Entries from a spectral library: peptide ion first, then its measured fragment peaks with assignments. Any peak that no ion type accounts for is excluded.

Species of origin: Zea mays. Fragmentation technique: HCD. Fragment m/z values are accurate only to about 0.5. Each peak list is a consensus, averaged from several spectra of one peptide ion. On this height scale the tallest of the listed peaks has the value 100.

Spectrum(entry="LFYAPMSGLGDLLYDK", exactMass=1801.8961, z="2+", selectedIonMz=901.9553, peak_mz=np.array([233.2, 244.2, 261.2, 424.3, 425.4, 538.3, 651.6, 654.8, 823.6, 993.7, 1080.7, 1081.6, 1211.7, 1212.7, 1308.7, 1309.7, 1379.8, 1380.9, 1542.8]), height=np.array([60.3, 16.3, 100.0, 67.1, 29.0, 17.7, 25.9, 20.8, 23.2, 25.7, 39.7, 27.5, 20.8, 18.6, 92.2, 70.8, 27.3, 16.8, 17.8]), ann=["a2", "y2-18 or b2-17", "b2", "b3", "y3", "y4", "y5", "y12^2+", "y7", "y9", "y10", "y10 isotope", "y11", "y11 isotope", "y12", "y12 isotope", "y13", "y13 isotope", "y14"])
Posterior probability: 0.99